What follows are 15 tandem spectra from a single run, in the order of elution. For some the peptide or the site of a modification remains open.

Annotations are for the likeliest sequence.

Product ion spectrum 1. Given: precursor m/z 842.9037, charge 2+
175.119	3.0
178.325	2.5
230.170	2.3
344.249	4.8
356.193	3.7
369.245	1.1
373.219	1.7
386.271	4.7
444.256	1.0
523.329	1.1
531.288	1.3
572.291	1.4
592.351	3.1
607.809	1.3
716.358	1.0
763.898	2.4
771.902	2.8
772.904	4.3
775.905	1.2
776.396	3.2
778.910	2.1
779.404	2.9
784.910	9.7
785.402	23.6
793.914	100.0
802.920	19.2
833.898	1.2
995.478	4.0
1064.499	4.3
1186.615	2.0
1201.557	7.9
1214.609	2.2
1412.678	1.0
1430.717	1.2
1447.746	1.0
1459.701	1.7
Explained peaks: {"175.119": "y1", "230.170": "tag ion", "356.193": "y3-NH3", "373.219": "y3", "386.271": "b1", "444.256": "y4", "523.329": "b2", "531.288": "y5", "572.291": "b8-H3PO4++", "592.351": "b3-H3PO4", "607.809": "b9-H3PO4++", "779.404": "y7", "793.914": "parent-H3PO4++", "833.898": "parent-H2O++", "995.478": "y9", "1064.499": "y10-H3PO4", "1201.557": "y11-H3PO4", "1214.609": "b9-H3PO4"}
ID: (tmt)-RHS(ph)SETFSAPTR (confidence 98%)
Formula: C65[13C]4H111N21[15N]O25P; Bonds covered: 8 of 11; Observed mass: 1683.793 Da; Residues the ladder does not order: S4-E5, T6-F7, P10-T11

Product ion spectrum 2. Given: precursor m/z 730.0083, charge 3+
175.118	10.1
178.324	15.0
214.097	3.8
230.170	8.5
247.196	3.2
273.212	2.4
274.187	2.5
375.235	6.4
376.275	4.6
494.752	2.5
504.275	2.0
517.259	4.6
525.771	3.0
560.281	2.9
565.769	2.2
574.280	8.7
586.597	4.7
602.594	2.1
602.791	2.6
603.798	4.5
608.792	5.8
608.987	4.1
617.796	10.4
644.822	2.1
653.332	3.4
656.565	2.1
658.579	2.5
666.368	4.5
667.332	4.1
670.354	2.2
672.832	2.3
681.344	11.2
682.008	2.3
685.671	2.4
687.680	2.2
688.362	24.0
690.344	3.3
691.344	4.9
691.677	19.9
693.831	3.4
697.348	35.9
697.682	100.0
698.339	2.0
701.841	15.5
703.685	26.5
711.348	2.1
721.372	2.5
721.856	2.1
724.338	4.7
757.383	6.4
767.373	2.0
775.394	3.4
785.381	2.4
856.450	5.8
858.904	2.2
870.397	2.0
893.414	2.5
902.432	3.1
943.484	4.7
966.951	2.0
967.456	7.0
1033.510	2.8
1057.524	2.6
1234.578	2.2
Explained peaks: {"175.118": "y1", "230.170": "tag ion", "375.235": "y3", "504.275": "y4", "517.259": "b7++", "565.769": "b8-NH3++", "574.280": "b8++", "608.792": "b9-H2O++", "617.796": "b9++", "667.332": "b10++", "670.354": "y6-H2O", "688.362": "y6", "697.348": "parent-H3PO4+++", "701.841": "b11-H3PO4++", "724.338": "parent-NH3+++", "757.383": "y7-H3PO4", "856.450": "y8-H3PO4", "902.432": "b6-NH3", "943.484": "y9-H3PO4", "1033.510": "b7", "1057.524": "y10-H3PO4", "1234.578": "b9"}
ID: (tmt)-ERESSTNNSVS(ph)PSESLR (confidence 99%)
Formula: C81[13C]4H144N26[15N]O38P; Bonds covered: 8 of 16; Observed mass: 2187.003 Da; Residues the ladder does not order: E1-N7, P12-S13, S15-L16

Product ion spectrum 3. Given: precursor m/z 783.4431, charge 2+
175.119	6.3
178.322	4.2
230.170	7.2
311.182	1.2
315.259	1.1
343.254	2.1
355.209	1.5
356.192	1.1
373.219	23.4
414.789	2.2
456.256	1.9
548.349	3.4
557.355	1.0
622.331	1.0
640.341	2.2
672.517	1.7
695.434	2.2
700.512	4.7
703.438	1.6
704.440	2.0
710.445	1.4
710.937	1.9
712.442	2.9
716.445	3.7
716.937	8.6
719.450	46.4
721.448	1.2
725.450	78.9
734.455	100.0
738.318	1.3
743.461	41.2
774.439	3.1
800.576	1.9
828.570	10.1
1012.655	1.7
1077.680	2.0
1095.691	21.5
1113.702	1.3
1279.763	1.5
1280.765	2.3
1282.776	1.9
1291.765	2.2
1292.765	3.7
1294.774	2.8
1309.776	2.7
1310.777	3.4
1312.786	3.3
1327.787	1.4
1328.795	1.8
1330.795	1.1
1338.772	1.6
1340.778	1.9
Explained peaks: {"175.119": "y1", "230.170": "tag ion", "315.259": "a1", "343.254": "b1", "355.209": "y3-H2O", "356.192": "y3-NH3", "373.219": "y3", "456.256": "y4-H3PO4", "548.349": "b6-H3PO4++", "640.341": "y6-H3PO4", "672.517": "a2", "700.512": "b2", "734.455": "parent-H3PO4++", "738.318": "y6", "774.439": "parent-H2O++", "800.576": "a3", "828.570": "b3", "1012.655": "b5", "1095.691": "b6-H3PO4"}
ID: (tmt)-LK(tmt)QPST(ph)PTR (confidence 99%)
Formula: C60[13C]8H119N16[15N]2O21P; Bonds covered: 6 of 8; Observed mass: 1564.872 Da; Residues the ladder does not order: P4-S5, P7-T8

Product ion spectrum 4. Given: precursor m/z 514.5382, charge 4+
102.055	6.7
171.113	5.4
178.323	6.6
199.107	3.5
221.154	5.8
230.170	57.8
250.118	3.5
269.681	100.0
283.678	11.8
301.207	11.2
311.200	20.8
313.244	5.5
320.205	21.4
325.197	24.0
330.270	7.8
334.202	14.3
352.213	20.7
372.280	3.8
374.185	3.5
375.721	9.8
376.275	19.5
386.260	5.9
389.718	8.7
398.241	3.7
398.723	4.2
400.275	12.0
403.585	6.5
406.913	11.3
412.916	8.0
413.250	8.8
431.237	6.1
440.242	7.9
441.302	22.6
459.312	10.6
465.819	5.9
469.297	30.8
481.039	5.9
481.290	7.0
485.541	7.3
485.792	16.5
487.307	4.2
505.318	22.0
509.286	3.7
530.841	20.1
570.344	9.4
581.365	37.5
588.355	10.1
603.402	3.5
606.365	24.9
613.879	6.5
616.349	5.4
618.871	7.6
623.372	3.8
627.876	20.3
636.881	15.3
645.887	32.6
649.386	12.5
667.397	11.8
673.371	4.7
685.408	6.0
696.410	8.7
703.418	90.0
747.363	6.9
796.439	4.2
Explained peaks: {"102.055": "imm. E", "171.113": "internal PT-CO", "199.107": "internal PT", "230.170": "tag ion", "301.207": "b1", "352.213": "y4++", "372.280": "a2", "376.275": "y1", "400.275": "b2", "441.302": "internal TK(tmt)-H2O", "459.312": "internal TK(tmt)", "469.297": "b3-H3PO4", "487.307": "y2-H2O", "505.318": "y2", "530.841": "y5++", "581.365": "y6++", "588.355": "y3-H2O", "606.365": "y3", "627.876": "b8-H3PO4++", "636.881": "y7-H2O++", "645.887": "y7++", "667.397": "b5-H3PO4", "685.408": "y4-H2O", "696.410": "y8++", "703.418": "y4", "747.363": "b5-H2O", "796.439": "b6-H3PO4"}
ID: (tmt)-AVS(ph)PTETK(tmt)PTEK(tmt) (confidence 99%)
Formula: C79[13C]12H155N17[15N]3O30P; Bonds covered: 10 of 11; Observed mass: 2054.124 Da; Residues the ladder does not order: S3-P4

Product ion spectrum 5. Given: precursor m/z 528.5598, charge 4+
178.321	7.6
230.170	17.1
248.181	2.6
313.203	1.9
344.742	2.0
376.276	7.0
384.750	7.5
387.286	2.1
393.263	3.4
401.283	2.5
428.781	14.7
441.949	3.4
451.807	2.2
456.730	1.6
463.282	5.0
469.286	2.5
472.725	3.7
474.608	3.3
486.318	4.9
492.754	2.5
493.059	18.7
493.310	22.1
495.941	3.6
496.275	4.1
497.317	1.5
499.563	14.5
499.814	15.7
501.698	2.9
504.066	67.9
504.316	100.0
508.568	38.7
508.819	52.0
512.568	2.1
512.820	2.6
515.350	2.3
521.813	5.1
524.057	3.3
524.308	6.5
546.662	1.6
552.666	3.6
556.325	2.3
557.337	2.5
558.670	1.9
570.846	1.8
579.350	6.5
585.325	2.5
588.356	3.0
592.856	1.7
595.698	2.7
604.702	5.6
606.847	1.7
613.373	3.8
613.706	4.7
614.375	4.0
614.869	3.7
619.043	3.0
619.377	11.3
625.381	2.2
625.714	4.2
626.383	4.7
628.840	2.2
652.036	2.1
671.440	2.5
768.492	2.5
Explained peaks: {"230.170": "tag ion", "344.742": "b2++", "376.276": "y1", "384.750": "y5-NH3++", "393.263": "y5++", "401.283": "b3++", "428.781": "y6++", "451.807": "b4++", "486.318": "b5-H3PO4++", "504.066": "parent-H3PO4++++", "504.316": "parent-H3PO4++++ isotope", "515.350": "y2-NH3", "521.813": "y8++", "524.057": "parent-H2O++++", "524.308": "parent-NH3++++", "556.325": "y9-H3PO4++", "579.350": "b7-H3PO4++", "606.847": "y10-H3PO4++", "614.869": "b8-H3PO4++", "768.492": "y5-NH3"}
ID: (tmt)-TK(tmt)LTS(ph)GEAPGVRK(tmt) (confidence 98%)
Formula: C81[13C]12H163N21[15N]3O28P; Bonds covered: 7 of 12; Observed mass: 2110.210 Da; Residues the ladder does not order: T1-K2, G6-E7, P9-R12

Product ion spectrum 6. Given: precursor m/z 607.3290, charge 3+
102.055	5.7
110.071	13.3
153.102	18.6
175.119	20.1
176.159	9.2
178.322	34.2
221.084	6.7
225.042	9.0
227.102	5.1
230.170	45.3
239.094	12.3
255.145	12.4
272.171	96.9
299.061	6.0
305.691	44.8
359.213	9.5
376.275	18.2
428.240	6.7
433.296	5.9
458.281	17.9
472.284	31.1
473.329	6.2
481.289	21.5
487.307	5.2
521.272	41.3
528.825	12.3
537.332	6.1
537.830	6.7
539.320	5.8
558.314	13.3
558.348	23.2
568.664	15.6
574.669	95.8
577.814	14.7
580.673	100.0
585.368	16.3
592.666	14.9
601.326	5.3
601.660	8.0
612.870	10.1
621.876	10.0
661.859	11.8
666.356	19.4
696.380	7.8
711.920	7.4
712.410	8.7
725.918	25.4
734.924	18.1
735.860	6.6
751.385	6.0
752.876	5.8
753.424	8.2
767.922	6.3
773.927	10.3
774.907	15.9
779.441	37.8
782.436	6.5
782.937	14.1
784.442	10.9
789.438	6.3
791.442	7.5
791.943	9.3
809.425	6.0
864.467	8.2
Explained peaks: {"102.055": "imm. E", "175.119": "y1", "227.102": "internal PE", "230.170": "tag ion", "255.145": "y2-NH3", "272.171": "y2", "428.240": "b3++", "472.284": "b5-H3PO4++", "521.272": "b5++", "528.825": "b6-H3PO4++", "574.669": "parent-H3PO4+++", "577.814": "b6++", "601.326": "parent-H2O+++", "601.660": "parent-H2O+++ isotope", "612.870": "b8-H3PO4++", "661.859": "b8++", "666.356": "y6", "712.410": "y11++", "725.918": "b10-H3PO4++", "774.907": "b10++", "779.441": "y7"}
ID: (tmt)-S(ph)TK(tmt)ADLPAPEPR (confidence 95%)
Formula: C71[13C]8H133N18[15N]2O26P; Bonds covered: 7 of 11; Observed mass: 1818.965 Da; Residues the ladder does not order: T2-K3, A4-D5, P7-A8, P9-E10

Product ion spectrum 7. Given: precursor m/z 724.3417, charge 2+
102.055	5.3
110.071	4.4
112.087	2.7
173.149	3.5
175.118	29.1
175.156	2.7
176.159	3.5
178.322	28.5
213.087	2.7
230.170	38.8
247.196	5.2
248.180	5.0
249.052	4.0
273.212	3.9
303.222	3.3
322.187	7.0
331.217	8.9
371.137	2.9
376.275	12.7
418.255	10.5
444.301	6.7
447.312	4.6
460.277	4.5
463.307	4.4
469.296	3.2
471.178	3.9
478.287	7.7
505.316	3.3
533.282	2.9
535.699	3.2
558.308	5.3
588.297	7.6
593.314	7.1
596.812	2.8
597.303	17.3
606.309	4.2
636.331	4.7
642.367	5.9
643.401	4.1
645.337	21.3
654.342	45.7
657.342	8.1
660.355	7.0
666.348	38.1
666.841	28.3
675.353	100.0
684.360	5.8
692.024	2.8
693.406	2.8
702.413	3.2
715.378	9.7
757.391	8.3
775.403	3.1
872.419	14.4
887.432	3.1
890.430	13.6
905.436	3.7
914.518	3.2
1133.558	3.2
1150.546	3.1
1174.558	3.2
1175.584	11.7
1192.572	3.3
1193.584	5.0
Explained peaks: {"102.055": "imm. E", "112.087": "imm. R-NH3", "175.118": "y1", "230.170": "tag ion", "303.222": "a1", "331.217": "b1", "444.301": "b2", "460.277": "y3-H2O", "478.287": "y3", "588.297": "b8-H3PO4++", "593.314": "y4", "642.367": "b4-H3PO4", "675.353": "parent-H3PO4++", "757.391": "b5-H3PO4", "872.419": "b6-H3PO4", "1175.584": "b8-H3PO4"}
ID: (tmt)-TLS(ph)EDDFRR (confidence 55%); alternatively (tmt)-TLS(ph)EDDRFR (confidence 40%)
Observed mass: 1446.669 Da

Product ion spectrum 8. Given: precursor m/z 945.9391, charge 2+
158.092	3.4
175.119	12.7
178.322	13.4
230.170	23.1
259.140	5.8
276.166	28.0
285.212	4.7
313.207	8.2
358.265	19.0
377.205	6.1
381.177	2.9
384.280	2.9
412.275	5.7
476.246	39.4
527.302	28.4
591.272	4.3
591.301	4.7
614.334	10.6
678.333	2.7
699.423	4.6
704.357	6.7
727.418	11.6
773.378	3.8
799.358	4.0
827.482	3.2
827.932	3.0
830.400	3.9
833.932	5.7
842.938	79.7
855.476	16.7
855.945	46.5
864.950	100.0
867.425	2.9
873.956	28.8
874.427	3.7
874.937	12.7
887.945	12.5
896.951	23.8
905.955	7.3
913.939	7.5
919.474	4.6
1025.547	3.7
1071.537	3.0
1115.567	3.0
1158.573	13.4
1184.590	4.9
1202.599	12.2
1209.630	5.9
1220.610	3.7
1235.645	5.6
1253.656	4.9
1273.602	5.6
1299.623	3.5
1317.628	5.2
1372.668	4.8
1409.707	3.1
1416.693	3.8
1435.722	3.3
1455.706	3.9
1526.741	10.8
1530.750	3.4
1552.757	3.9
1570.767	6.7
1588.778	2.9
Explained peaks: {"158.092": "y1-NH3", "175.119": "y1", "230.170": "tag ion", "259.140": "y2-NH3", "276.166": "y2", "377.205": "b1", "412.275": "b2-CH4SO", "476.246": "y4", "527.302": "b3-CH4SO", "591.272": "y5", "591.301": "b3", "614.334": "b4-CH4SO", "678.333": "b4", "704.357": "y6", "727.418": "b5-CH4SO", "773.378": "y7-H3PO4", "855.476": "b6-CH4SO", "874.427": "y8-H3PO4", "896.951": "parent-H3PO4++", "913.939": "parent-CH4SO++", "919.474": "b6", "1115.567": "y10-H3PO4", "1202.599": "y11-H3PO4", "1317.628": "y12-H3PO4", "1416.693": "y13-H3PO4"}
ID: (tmt)-M(ox)VDSLQTS(ph)LDAETR (confidence 90%); alternatively (tmt)-M(ox)VDSLQT(ph)SLDAETR (confidence 10%)
Formula: C71[13C]4H129N19[15N]O32PS; Bonds covered: 9 of 13; Observed mass: 1889.864 Da; Residues the ladder does not order: V2-D3, L5-Q6, T7-S8, A11-E12

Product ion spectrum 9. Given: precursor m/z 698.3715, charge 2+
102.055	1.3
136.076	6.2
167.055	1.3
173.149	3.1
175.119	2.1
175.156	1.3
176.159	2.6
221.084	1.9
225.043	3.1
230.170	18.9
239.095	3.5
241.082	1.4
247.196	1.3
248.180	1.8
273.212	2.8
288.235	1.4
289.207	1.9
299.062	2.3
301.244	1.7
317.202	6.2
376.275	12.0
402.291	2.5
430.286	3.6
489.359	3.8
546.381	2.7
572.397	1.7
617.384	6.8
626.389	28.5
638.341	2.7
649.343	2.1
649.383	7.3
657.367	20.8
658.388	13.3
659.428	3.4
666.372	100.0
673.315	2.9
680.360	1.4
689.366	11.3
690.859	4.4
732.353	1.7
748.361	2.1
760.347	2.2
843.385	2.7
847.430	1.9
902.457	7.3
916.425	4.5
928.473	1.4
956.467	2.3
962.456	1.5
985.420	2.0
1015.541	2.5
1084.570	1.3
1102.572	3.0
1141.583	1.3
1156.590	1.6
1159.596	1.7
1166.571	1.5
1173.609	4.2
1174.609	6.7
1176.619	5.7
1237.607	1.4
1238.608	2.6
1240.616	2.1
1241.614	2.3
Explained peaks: {"136.076": "imm. Y", "230.170": "tag ion", "289.207": "a1", "317.202": "b1", "376.275": "y1", "402.291": "a2", "430.286": "b2", "489.359": "y2", "572.397": "y3-CH4SO", "649.383": "parent-H3PO4++", "659.428": "y4-CH4SO", "666.372": "parent-CH4SO++", "673.315": "b3", "689.366": "parent-H2O++", "732.353": "a4", "760.347": "b4", "843.385": "b5-CH4SO", "902.457": "y5-CH4SO", "956.467": "b6-CH4SO", "1015.541": "y6-CH4SO"}
ID: (tmt)-SLY(ph)SM(ox)IK(tmt) (confidence 98%)
Formula: C54[13C]8H105N10[15N]2O19PS; Bonds covered: 6 of 6; Observed mass: 1394.728 Da; Residues the ladder does not order: none

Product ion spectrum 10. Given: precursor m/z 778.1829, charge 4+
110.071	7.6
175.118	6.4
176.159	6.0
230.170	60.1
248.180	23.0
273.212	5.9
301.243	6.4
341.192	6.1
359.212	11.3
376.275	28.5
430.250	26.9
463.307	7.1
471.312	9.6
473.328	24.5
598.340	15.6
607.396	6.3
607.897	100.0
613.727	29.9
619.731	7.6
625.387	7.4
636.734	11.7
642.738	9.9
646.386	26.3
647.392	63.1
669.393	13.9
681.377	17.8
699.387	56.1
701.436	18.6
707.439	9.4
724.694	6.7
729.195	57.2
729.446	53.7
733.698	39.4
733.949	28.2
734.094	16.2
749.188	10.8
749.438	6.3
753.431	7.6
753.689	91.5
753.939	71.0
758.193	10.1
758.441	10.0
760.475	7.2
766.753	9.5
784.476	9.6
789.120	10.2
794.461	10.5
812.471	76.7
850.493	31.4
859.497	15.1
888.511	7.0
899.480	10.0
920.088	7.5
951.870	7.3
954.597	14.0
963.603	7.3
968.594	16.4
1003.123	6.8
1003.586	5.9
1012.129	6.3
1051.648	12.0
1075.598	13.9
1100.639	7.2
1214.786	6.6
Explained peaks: {"230.170": "tag ion", "359.212": "b1", "376.275": "y1", "430.250": "b2", "463.307": "y2", "598.340": "b4", "607.897": "y7++", "646.386": "y11+++", "647.392": "y4", "681.377": "b5-H2O", "699.387": "b5", "753.689": "parent-H3PO4++++", "753.939": "parent-H3PO4++++ isotope", "760.475": "y5", "766.753": "y14+++", "784.476": "a6", "794.461": "b6-H2O", "812.471": "b6", "899.480": "b13-H3PO4++", "920.088": "y11-H3PO4++", "1003.586": "y12-H3PO4++", "1075.598": "b9-H3PO4", "1100.639": "y14-H3PO4++", "1214.786": "y7"}
ID: (tmt)-EAPATLPPS(ph)PTK(tmt)S(ph)PK(tmt)IPSSK(tmt) (confidence 85%); alternatively (tmt)-EAPATLPPS(ph)PT(ph)K(tmt)SPK(tmt)IPSSK(tmt) (confidence 10%)
Formula: C123[13C]16H235N27[15N]4O43P2; Bonds covered: 11 of 19; Observed mass: 3108.702 Da; Residues the ladder does not order: P3-A4, P7-S9, P10-S13, P14-K15, P17-S18

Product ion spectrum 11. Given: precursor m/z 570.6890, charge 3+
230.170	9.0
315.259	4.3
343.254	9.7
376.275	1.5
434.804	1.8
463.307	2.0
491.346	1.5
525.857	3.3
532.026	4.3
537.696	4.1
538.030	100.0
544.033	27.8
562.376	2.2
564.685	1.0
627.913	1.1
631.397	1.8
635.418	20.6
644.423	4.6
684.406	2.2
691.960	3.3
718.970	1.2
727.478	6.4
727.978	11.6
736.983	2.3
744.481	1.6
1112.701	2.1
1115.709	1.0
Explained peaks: {"230.170": "tag ion", "315.259": "a1", "343.254": "b1", "376.275": "y1", "434.804": "b4++", "463.307": "y2", "491.346": "b5++", "525.857": "b6-H3PO4++", "538.030": "parent-H3PO4+++", "562.376": "y3", "564.685": "parent-H2O+++", "631.397": "y4-H3PO4", "635.418": "y8-H3PO4++", "684.406": "y8++", "744.481": "y5-H3PO4"}
ID: (tmt)-LPAK(tmt)LS(ph)VSK(tmt) (confidence 99%)
Formula: C67[13C]12H140N14[15N]3O21P; Bonds covered: 6 of 8; Observed mass: 1709.045 Da; Residues the ladder does not order: P2-K4

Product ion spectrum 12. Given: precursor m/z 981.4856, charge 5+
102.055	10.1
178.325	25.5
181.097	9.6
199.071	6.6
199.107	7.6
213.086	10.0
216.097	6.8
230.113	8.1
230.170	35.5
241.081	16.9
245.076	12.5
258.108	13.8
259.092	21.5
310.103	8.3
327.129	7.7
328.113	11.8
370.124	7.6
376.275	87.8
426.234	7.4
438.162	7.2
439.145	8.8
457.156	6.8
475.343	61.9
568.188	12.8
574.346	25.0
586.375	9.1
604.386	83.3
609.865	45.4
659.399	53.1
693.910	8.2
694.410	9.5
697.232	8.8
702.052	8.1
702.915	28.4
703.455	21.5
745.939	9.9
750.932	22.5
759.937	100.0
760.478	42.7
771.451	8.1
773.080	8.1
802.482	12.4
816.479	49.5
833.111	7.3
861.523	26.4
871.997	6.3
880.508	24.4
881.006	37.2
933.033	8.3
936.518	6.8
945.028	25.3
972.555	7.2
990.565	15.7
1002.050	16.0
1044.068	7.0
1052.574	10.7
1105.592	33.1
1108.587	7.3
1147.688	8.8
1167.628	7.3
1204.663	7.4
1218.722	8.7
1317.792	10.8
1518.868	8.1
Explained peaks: {"102.055": "imm. E", "181.097": "internal PT-H2O", "199.107": "internal PT", "216.097": "internal NT", "230.113": "internal TQ", "230.170": "tag ion", "241.081": "internal EE-H2O", "245.076": "internal DE", "258.108": "internal QE", "259.092": "internal EE", "376.275": "y1", "426.234": "internal PTVQ", "475.343": "y2", "574.346": "b6++", "586.375": "y3-H2O", "604.386": "y3", "609.865": "b7++", "659.399": "b8++", "693.910": "b9-H2O++", "694.410": "b9-H2O++ isotope", "702.915": "b9++", "703.455": "y4", "750.932": "b10-H2O++", "759.937": "b10++", "760.478": "y5", "816.479": "b11++", "861.523": "y6", "871.997": "b12-NH3++", "880.508": "b12++", "881.006": "b12++ isotope", "936.518": "b13-NH3++", "945.028": "b13++", "972.555": "y7-H2O", "990.565": "y7", "1002.050": "b14++", "1044.068": "b15-NH3++", "1052.574": "b15++", "1105.592": "y8", "1147.688": "b6", "1204.663": "y9", "1218.722": "b7", "1317.792": "b8", "1518.868": "b10"}
ID: (tmt)-FK(tmt)VQGEAVSNIQENTQT(ph)PTVQEESEEEEVDETGVEVK(tmt) (confidence 65%); alternatively (tmt)-FK(tmt)VQGEAVSNIQENTQTPTVQEES(ph)EEEEVDETGVEVK(tmt) (confidence 20%); alternatively (tmt)-FK(tmt)VQGEAVSNIQENTQTPT(ph)VQEESEEEEVDETGVEVK(tmt) (confidence 10%)
Observed mass: 4902.392 Da

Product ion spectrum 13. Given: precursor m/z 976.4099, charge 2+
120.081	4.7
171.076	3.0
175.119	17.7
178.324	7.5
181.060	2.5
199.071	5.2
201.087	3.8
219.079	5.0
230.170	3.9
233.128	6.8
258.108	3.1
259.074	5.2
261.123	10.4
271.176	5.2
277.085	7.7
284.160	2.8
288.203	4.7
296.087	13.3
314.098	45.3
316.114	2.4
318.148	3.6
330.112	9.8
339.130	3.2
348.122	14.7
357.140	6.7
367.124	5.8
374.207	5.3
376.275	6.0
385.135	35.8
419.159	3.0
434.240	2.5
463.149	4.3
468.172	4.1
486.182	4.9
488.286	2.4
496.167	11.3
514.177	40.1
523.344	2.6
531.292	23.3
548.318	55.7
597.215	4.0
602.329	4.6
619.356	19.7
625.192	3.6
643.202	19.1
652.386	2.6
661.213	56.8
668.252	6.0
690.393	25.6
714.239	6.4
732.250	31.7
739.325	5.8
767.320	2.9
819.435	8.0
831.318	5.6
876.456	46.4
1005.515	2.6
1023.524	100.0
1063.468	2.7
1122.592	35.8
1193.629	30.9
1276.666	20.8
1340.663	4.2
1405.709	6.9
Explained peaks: {"120.081": "imm. F", "175.119": "y1", "199.071": "b2-H3PO4", "201.087": "internal AE", "219.079": "internal M(ox)A", "233.128": "internal PY-CO", "258.108": "internal GEA", "259.074": "internal EM(ox)-H2O", "261.123": "internal PY", "271.176": "y2-NH3", "277.085": "internal EM(ox)", "288.203": "y2", "314.098": "b3-H3PO4", "316.114": "internal DAE", "318.148": "internal M(ox)AV", "330.112": "internal AEM(ox)-H2O", "348.122": "internal AEM(ox)", "374.207": "internal PYL", "385.135": "b4-H3PO4", "419.159": "internal AEM(ox)A", "434.240": "y3-NH3", "463.149": "internal DAEM(ox)", "514.177": "b5-H3PO4", "531.292": "y4-NH3", "548.318": "y4", "602.329": "y5-NH3", "619.356": "y5", "661.213": "b6-H3PO4", "690.393": "y6", "732.250": "b7-H3PO4", "819.435": "y7", "831.318": "b8-H3PO4", "876.456": "y8", "1005.515": "y9-H2O", "1023.524": "y9", "1122.592": "y10", "1193.629": "y11", "1276.666": "y12-CH4SO", "1340.663": "y12", "1405.709": "y13-CH4SO"}
ID: (ac)-SS(ph)DAEM(ox)AVFGEAAPYLR (confidence 50%); alternatively (ac)-S(ph)SDAEM(ox)AVFGEAAPYLR (confidence 50%)
Observed mass: 1950.805 Da

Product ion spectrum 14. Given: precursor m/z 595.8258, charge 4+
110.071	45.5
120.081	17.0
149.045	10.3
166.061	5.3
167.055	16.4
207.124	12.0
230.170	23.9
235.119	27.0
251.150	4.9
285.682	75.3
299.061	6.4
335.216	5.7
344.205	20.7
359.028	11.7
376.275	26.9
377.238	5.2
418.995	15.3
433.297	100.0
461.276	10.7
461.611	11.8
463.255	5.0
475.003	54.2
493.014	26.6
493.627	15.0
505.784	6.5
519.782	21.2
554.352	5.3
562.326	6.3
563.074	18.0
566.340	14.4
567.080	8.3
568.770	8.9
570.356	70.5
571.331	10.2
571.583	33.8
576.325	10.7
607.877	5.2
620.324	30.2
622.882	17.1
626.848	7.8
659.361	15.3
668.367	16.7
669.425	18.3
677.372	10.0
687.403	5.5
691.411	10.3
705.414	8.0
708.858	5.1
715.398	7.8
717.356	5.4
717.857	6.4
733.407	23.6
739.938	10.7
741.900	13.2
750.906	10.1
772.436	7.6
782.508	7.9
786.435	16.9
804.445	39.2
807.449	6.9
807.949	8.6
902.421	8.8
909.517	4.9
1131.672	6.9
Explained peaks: {"110.071": "imm. H", "120.081": "imm. F", "207.124": "internal PH-CO", "230.170": "tag ion", "235.119": "internal PH", "251.150": "internal HI", "285.682": "y3++", "335.216": "y4++", "376.275": "y1", "377.238": "b1", "433.297": "y2", "461.276": "y10+++", "461.611": "y10+++ isotope", "463.255": "internal ITTF", "493.627": "y11+++", "519.782": "b8-H3PO4++", "566.340": "y8++", "568.770": "b8++", "570.356": "y3", "571.331": "parent-H3PO4++++", "576.325": "b9-H3PO4++", "620.324": "b4-H3PO4", "622.882": "y9++", "626.848": "b10-H3PO4++", "669.425": "y4", "677.372": "b11-H3PO4++", "691.411": "y10++", "717.356": "b11-H2O++", "717.857": "b11-H2O++ isotope", "733.407": "b5-H3PO4", "739.938": "y11++", "750.906": "b12-H3PO4++", "782.508": "y5", "804.445": "b6-H3PO4", "807.449": "b13-H3PO4++", "807.949": "b13-H3PO4++ isotope", "902.421": "b6", "1131.672": "y8"}
ID: (tmt)-FSS(ph)SIAPHITTFLVHGK(tmt) (confidence 40%); alternatively (tmt)-FSSS(ph)IAPHITTFLVHGK(tmt) (confidence 30%); alternatively (tmt)-FS(ph)SSIAPHITTFLVHGK(tmt) (confidence 30%)
Observed mass: 2379.274 Da

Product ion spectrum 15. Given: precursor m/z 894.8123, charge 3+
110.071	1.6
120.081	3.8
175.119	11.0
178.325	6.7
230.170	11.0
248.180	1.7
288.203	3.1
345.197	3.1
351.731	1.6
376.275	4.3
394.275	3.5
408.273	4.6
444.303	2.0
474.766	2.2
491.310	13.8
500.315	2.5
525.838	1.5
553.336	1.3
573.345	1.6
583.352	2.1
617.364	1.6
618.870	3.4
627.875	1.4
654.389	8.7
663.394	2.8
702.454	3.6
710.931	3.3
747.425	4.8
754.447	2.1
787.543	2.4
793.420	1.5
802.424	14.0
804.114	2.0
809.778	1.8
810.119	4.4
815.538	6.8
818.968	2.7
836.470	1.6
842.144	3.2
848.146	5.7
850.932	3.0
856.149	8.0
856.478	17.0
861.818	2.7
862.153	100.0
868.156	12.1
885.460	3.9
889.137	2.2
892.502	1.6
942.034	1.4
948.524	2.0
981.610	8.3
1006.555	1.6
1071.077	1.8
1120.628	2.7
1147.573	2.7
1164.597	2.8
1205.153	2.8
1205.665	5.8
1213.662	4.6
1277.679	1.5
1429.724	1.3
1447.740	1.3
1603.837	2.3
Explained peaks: {"120.081": "imm. F", "175.119": "y1", "230.170": "tag ion", "345.197": "b1", "351.731": "b2++", "408.273": "b3++", "444.303": "y3", "474.766": "y7++", "491.310": "b5-H3PO4++", "573.345": "y4", "583.352": "b7-H3PO4++", "618.870": "b8-H3PO4++", "654.389": "b9-H3PO4++", "702.454": "b2", "710.931": "b10-H3PO4++", "754.447": "b11-H3PO4++", "787.543": "a3", "793.420": "y14-H2O++", "802.424": "y14++", "815.538": "b3", "818.968": "b12-H3PO4++", "862.153": "parent-H3PO4+++", "885.460": "y16-H3PO4++", "889.137": "parent-NH3+++", "892.502": "b13-H3PO4++", "942.034": "b14-H3PO4++", "948.524": "y7", "981.610": "b5-H3PO4", "1006.555": "b15-H3PO4++", "1071.077": "b16-H3PO4++", "1120.628": "y18-H3PO4++", "1147.573": "y9-NH3", "1164.597": "y9", "1205.665": "b18-H3PO4++", "1277.679": "y10", "1603.837": "y14"}
ID: (tmt)-DK(tmt)LPS(ph)PSAALSEFVEELRR (confidence 98%)
Formula: C110[13C]8H195N28[15N]2O38P; Bonds covered: 10 of 18; Observed mass: 2681.415 Da; Residues the ladder does not order: P4-S5, P6-A9, S11-E12, F13-E15, L17-R18

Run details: The sample comes from Mus musculus. Conditions of this sample: strain: C57BL/6J; material: quadriceps muscle; extract: TiO2 phosphopeptide enrichment (acetyl-lysine flow-through); sex: female; mixed groups: young, aged, aged + Corylin, pooled reference. Protein digestion was performed with trypsin. Instrument: Orbitrap Fusion Lumos.